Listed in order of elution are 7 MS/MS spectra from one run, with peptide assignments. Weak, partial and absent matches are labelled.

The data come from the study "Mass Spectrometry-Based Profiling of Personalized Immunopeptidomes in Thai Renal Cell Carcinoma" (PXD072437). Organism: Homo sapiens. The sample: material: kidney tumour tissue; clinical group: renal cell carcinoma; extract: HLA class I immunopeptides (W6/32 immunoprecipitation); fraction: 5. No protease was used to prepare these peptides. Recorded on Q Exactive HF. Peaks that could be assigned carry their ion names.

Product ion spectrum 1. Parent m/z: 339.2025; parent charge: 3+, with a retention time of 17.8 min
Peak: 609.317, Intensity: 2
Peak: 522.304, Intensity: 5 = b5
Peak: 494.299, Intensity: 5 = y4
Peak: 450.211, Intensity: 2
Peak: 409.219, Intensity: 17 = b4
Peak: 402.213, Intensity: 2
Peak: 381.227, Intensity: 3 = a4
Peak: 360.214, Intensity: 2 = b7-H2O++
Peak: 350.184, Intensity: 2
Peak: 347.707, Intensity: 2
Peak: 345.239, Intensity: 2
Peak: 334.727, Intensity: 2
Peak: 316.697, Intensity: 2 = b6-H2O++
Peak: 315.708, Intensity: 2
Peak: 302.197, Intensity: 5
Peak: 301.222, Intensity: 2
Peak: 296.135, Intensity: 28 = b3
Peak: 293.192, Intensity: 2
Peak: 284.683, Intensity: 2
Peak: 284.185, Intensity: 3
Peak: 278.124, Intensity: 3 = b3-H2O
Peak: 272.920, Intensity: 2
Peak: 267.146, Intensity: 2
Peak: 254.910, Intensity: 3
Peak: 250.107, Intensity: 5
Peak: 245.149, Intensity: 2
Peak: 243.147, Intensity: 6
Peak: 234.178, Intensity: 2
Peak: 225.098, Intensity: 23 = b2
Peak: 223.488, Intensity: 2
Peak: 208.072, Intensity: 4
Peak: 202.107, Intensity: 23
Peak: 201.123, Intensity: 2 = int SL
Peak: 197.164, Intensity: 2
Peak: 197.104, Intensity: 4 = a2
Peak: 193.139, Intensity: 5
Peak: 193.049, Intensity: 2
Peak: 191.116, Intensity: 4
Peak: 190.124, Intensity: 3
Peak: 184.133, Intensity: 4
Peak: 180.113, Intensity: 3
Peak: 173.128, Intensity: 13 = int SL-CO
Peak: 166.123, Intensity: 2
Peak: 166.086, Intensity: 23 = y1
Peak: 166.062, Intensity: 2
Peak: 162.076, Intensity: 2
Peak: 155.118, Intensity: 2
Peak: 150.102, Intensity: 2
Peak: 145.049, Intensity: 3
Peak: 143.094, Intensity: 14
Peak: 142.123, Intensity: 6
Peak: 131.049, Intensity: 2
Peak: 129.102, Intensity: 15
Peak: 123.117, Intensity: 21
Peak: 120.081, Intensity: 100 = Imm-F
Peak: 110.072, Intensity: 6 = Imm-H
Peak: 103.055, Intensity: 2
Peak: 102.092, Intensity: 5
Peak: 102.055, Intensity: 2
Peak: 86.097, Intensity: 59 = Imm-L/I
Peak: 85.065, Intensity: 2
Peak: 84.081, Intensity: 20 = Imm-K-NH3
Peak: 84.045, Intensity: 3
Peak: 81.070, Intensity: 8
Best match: SHALIKSLF
P(correct): 98%
Could also be: none
Precursor error: -0.5 ppm
Share of listed intensity explained: 62%
Backbone bonds with an ion: 5 of 8
Organism: Homo sapiens

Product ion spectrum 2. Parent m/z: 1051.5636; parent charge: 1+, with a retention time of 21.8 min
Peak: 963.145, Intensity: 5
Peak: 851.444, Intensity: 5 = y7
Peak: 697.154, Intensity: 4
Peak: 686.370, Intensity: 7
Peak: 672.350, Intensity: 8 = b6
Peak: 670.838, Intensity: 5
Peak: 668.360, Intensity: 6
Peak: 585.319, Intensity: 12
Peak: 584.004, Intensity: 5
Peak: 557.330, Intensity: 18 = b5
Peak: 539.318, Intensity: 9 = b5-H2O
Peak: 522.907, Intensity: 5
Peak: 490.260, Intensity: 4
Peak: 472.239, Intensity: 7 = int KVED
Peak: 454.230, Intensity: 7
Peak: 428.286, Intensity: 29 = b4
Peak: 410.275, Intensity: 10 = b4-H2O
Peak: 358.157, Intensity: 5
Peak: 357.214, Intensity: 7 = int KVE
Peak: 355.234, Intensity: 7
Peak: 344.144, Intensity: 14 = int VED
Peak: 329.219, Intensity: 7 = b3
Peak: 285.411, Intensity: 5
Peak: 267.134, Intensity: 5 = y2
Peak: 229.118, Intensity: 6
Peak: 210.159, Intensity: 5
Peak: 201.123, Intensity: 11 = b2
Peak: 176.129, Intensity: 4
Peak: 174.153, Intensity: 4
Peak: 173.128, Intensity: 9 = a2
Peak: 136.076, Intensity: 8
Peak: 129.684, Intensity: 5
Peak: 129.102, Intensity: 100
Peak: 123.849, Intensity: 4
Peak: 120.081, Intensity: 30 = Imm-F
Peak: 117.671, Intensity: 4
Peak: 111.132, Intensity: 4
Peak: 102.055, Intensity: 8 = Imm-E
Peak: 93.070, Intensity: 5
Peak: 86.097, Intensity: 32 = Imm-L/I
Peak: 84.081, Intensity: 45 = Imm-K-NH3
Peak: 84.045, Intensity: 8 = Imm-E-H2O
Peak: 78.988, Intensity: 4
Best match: TVKVEDLTF
P(correct): 99%
Could also be: none
Precursor error: -3.2 ppm
Share of listed intensity explained: 53%
Backbone bonds with an ion: 6 of 8
Organism: Homo sapiens

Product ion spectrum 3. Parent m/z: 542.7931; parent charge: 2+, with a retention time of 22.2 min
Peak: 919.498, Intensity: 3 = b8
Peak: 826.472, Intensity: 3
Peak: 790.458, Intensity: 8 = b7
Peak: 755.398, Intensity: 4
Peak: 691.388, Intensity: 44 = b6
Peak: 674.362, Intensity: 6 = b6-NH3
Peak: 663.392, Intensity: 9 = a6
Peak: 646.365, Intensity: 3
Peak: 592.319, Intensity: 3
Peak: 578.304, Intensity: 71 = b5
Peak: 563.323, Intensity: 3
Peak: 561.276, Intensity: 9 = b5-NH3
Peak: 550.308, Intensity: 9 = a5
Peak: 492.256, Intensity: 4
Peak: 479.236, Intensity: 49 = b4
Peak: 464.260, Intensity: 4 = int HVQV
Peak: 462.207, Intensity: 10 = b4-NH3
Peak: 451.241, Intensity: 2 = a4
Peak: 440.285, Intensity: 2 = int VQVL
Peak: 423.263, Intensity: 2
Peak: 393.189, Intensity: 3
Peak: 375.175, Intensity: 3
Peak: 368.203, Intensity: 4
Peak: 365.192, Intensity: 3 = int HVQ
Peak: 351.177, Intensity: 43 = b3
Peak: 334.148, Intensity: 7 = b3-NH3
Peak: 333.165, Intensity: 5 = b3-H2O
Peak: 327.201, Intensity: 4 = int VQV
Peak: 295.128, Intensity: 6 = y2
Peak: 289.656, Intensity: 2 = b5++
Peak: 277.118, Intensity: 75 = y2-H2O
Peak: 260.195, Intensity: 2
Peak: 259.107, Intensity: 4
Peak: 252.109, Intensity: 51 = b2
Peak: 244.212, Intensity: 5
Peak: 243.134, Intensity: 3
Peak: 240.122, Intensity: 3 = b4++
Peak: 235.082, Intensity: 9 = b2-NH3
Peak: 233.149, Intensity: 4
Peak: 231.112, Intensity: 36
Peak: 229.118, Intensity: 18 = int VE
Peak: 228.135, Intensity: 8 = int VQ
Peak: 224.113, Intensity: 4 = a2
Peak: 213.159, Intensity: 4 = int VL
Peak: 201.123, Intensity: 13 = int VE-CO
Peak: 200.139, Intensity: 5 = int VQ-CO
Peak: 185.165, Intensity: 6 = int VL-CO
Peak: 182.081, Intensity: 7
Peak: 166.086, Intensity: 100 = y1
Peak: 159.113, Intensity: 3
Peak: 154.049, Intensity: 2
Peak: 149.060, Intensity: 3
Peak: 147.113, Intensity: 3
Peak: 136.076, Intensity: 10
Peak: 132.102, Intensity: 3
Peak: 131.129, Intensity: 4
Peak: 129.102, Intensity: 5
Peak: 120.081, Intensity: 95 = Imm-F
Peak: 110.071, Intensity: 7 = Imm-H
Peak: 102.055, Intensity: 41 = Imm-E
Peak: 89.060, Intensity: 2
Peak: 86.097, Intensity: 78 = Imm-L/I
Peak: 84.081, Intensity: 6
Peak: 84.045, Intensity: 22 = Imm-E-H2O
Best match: NHVQVLVEF
P(correct): 99%
Could also be: none
Precursor error: +0.3 ppm
Share of listed intensity explained: 86%
Backbone bonds with an ion: 7 of 8
Organism: Homo sapiens

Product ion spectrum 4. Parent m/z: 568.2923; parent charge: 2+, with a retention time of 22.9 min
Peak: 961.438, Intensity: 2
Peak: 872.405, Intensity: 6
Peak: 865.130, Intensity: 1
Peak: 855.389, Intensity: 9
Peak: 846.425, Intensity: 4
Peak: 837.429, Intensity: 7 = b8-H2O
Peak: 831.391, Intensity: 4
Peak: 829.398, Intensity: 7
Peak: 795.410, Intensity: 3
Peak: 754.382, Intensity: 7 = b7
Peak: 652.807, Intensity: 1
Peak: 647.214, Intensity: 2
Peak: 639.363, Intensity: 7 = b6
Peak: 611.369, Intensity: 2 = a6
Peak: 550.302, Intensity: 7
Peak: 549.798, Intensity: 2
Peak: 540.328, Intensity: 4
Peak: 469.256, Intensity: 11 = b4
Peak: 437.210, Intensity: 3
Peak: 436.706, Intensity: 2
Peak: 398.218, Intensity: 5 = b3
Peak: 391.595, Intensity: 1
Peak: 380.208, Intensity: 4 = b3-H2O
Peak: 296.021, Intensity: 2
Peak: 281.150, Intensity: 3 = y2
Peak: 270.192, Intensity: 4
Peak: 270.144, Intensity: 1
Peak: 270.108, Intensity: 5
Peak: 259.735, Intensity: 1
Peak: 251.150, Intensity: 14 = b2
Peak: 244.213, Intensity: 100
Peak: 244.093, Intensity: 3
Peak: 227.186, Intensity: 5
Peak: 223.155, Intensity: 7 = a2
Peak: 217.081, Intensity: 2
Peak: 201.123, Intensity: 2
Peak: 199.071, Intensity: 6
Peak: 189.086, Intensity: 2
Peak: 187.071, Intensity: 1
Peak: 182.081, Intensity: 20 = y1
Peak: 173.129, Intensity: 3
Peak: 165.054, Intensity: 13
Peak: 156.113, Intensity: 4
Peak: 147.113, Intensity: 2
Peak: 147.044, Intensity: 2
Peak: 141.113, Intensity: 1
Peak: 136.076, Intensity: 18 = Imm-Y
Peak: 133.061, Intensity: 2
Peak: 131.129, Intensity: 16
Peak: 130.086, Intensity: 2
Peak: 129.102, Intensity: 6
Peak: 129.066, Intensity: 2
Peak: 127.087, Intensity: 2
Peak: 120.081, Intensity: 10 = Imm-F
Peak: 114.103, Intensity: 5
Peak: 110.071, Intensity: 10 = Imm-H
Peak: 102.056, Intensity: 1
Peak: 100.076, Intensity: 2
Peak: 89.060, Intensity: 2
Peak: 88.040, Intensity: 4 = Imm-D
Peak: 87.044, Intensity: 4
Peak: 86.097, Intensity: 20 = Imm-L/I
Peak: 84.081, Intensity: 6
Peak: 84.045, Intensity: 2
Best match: HLFAVADTVY
P(correct): 98%
Could also be: none
Precursor error: -0.8 ppm
Share of listed intensity explained: 35%
Backbone bonds with an ion: 7 of 9
Organism: Homo sapiens

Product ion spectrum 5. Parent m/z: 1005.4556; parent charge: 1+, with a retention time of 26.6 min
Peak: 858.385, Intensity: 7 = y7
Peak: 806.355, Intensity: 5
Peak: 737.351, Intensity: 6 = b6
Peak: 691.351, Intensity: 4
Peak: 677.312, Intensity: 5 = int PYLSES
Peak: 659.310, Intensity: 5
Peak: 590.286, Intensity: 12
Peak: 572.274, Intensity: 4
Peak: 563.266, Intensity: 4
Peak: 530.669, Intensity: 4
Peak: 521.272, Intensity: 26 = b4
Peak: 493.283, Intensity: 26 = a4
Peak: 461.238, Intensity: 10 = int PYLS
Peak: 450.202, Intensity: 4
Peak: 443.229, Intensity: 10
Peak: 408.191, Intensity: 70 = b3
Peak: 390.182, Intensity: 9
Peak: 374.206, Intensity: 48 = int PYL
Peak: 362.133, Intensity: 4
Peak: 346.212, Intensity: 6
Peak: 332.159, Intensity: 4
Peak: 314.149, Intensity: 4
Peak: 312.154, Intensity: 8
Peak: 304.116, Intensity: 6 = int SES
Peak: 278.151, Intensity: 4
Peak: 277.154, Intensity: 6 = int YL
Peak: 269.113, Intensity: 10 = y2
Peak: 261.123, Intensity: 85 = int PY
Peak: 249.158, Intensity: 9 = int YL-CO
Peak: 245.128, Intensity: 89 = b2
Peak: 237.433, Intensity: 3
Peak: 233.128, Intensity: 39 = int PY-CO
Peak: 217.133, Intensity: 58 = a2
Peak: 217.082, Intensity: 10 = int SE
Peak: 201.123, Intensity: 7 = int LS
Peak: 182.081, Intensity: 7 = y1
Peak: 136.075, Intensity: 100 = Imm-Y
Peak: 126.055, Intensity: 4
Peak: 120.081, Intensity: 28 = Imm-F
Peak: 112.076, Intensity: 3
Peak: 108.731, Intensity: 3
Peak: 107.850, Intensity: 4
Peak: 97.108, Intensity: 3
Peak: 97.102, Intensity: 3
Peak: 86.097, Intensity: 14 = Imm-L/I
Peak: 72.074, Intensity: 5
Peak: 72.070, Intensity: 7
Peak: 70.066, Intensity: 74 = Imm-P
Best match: FPYLSESY
P(correct): 98%
Could also be: none
Precursor error: -0.8 ppm
Share of listed intensity explained: 85%
Backbone bonds with an ion: 6 of 7
Organism: Homo sapiens

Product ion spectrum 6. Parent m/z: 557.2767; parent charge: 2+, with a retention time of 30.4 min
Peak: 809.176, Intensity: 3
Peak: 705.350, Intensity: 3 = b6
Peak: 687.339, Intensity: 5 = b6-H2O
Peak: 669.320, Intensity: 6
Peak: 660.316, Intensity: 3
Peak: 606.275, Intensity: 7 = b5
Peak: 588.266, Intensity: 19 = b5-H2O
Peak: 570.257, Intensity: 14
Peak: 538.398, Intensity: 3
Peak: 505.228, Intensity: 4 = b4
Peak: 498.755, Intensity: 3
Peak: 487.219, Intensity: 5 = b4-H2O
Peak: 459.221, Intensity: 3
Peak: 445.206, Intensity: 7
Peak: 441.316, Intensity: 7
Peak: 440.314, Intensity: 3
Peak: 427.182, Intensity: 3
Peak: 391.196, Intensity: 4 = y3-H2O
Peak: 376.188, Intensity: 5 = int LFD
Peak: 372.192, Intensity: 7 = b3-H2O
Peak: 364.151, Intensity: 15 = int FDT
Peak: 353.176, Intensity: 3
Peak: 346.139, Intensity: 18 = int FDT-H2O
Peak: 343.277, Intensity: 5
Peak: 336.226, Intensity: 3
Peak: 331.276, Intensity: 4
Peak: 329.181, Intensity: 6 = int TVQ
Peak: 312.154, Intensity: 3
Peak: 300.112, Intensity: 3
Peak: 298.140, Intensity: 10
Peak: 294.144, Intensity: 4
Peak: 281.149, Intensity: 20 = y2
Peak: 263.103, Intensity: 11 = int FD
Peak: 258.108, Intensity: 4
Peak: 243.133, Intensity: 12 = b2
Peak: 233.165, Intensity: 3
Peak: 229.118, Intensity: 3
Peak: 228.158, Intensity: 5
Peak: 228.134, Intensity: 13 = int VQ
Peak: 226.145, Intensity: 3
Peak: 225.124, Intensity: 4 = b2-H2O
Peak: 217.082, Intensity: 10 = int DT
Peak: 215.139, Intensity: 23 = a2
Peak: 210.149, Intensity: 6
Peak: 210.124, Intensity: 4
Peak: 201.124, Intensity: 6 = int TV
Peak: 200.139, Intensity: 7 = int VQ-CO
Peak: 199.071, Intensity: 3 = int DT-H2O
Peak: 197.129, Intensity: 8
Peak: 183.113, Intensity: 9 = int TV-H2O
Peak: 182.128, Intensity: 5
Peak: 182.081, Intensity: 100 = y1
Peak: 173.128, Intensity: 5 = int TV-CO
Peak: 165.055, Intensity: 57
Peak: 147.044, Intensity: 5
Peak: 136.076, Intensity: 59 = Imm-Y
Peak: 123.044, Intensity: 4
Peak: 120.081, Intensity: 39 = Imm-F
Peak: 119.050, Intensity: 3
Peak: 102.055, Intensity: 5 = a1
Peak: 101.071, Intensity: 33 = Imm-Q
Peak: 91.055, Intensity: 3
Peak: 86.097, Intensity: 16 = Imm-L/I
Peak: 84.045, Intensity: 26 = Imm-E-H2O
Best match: ELFDTVQVY
P(correct): 99%
Could also be: none
Precursor error: -0.1 ppm
Share of listed intensity explained: 71%
Backbone bonds with an ion: 6 of 8
Organism: Homo sapiens

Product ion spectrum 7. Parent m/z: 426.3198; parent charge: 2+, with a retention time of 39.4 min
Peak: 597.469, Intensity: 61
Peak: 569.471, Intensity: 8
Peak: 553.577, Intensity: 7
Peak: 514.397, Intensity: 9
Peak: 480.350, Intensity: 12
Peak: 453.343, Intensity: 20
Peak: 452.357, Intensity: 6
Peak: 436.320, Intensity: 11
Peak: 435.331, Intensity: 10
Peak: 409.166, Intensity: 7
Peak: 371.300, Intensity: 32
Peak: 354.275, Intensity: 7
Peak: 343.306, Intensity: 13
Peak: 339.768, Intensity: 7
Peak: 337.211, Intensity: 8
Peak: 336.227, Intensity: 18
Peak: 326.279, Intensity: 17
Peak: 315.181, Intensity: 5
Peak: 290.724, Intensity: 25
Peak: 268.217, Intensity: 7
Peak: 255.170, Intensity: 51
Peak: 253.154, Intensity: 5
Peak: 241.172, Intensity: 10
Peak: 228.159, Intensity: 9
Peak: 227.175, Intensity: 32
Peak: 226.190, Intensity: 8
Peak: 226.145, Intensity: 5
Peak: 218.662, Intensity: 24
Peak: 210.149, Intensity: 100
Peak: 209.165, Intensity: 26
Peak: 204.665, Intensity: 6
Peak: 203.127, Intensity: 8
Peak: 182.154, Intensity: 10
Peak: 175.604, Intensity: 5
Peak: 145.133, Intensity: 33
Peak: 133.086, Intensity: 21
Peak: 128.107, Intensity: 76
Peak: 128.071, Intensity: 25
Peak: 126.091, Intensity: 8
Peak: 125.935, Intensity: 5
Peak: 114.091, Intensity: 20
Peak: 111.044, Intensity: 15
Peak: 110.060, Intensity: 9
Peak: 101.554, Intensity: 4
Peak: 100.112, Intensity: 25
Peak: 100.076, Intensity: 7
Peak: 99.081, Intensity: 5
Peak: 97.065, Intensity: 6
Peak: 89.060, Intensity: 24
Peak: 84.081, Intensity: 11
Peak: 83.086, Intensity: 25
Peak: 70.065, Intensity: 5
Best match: not identified